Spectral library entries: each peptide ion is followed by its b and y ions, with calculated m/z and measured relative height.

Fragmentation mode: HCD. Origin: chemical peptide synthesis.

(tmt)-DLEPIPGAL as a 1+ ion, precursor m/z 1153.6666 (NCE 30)
345.197, 110 "b1" | 357.213, 320 "y4" | 458.281, 120 "b2" | 567.350, 70 "y6" | 587.324, 719 "b3"
684.377, 240 "b4" | 797.461, 999 "b5" | 894.513, 10 "b6" | 951.535, 40 "b7" | 1022.572, 90 "b8"

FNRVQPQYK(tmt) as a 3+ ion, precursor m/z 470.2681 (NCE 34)
259.148, 30 "b4^2" | 262.119, 30 "b2" | 270.173, 30 "y2^2" | 323.177, 120 "b5^2" | 334.202, 10 "y3^2"
371.703, 90 "b6^2" | 376.276, 559 "y1" | 382.729, 340 "y4^2" | 418.220, 200 "b3" | 435.733, 40 "b7^2"
517.288, 180 "b4" | 539.339, 999 "y2" | 574.343, 60 "y7^2" | 631.364, 110 "y8^2" | 645.347, 639 "b5"
667.398, 110 "y3" | 742.399, 10 "b6" | 764.450, 180 "y4" | 870.458, 50 "b7"

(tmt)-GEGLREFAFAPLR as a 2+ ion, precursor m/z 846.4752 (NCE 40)
175.119, 999 "y1" | 287.192, 120 "b1" | 288.203, 50 "y2" | 385.256, 240 "y3" | 416.234, 200 "b2"
436.245, 40 "b6^2" | 456.293, 120 "y4" | 473.256, 140 "b3" | 509.780, 60 "b7^2" | 545.298, 170 "b8^2"
553.809, 40 "y9^2" | 586.340, 150 "b4" | 603.361, 140 "y5" | 610.351, 20 "y10^2" | 618.832, 300 "b9^2"
638.862, 220 "y11^2" | 654.351, 200 "b10^2" | 674.398, 100 "y6" | 702.877, 110 "b11^2" | 703.383, 60 "y12^2"
742.441, 50 "b5" | 759.419, 110 "b12^2" | 821.467, 190 "y7" | 871.484, 40 "b6" | 950.509, 120 "y8"
1089.589, 70 "b8" | 1236.657, 50 "b9" | 1307.695, 70 "b10" | 1517.831, 80 "b12"

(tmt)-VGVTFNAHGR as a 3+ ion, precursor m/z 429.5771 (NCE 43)
175.119, 250 "y1" | 185.103, 140 "y3^2" | 220.622, 20 "y4^2" | 232.140, 290 "y2" | 329.239, 280 "b1"
369.199, 200 "y3" | 386.260, 999 "b2" | 440.236, 210 "y4" | 485.328, 609 "b3" | 554.279, 200 "y5"
586.376, 290 "b4" | 701.348, 60 "y6" | 733.445, 40 "b5" | 847.488, 20 "b6"

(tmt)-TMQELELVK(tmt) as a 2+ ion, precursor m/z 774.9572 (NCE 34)
331.218, 509 "b1" | 376.276, 999 "y1" | 462.258, 280 "b2" | 475.344, 380 "y2" | 588.428, 350 "y3"
590.317, 240 "b3" | 717.471, 250 "y4" | 719.360, 400 "b4" | 830.555, 200 "y5" | 832.444, 190 "b5"
959.597, 90 "y6" | 961.486, 290 "b6" | 1074.570, 210 "b7" | 1087.656, 80 "y7" | 1173.639, 140 "b8"
1218.697, 80 "y8"

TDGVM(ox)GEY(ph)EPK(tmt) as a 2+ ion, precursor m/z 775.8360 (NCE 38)
217.082, 100 "b2" | 274.103, 270 "b3" | 373.172, 90 "b4" | 376.276, 150 "y1" | 473.328, 999 "y2"
516.236, 10 "y6^2" | 520.207, 20 "b5" | 589.754, 60 "y7^2" | 602.371, 140 "y3" | 845.401, 210 "y4"
974.443, 40 "y5" | 1031.465, 350 "y6" | 1178.500, 40 "y7"

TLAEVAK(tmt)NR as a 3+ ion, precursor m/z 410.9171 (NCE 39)
175.119, 320 "y1" | 215.139, 120 "b2" | 286.176, 10 "b3" | 289.162, 20 "y2" | 323.714, 10 "y3^2"
359.232, 80 "y4^2" | 408.766, 260 "y5^2" | 473.288, 220 "y6^2" | 508.806, 999 "y7^2" | 565.348, 100 "y8^2"
646.420, 20 "y3" | 717.457, 30 "y4" | 816.525, 20 "y5"

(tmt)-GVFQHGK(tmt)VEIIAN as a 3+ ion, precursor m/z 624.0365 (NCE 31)
133.061, 500 "y1" | 204.098, 388 "y2" | 317.182, 111 "y3" | 386.260, 111 "b2" | 399.727, 277 "b5^2"
428.237, 222 "b6^2" | 533.328, 277 "b3" | 605.361, 111 "y9^2" | 606.866, 333 "b7^2" | 656.401, 222 "b8^2"
661.387, 666 "b4" | 720.922, 999 "b9^2" | 777.464, 888 "b10^2" | 798.446, 55 "b5" | 834.006, 444 "b11^2"
869.524, 277 "b12^2" | 1072.656, 111 "y8"